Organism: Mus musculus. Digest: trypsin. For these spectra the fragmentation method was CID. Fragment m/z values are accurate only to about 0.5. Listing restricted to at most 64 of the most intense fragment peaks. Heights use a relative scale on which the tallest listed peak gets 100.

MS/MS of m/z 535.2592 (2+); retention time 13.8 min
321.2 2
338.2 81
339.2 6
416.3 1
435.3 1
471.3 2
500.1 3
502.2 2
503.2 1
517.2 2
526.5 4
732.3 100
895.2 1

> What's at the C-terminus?
Residue: arginine (R).

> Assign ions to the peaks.
- 338.2: y2
- 416.3: b2
- 732.3: b5
- 321.2: y2-NH3
- 435.3: y3-H2O
- 502.2: a3
- 526.5: p-H2O(2+)

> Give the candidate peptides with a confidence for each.
[TMT6plex]-GENSDYR
P(correct): 95%

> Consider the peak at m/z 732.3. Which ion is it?
The ion observed at m/z 732.3 is b5. It represents the first 5 residues (GENSD), charge 1+.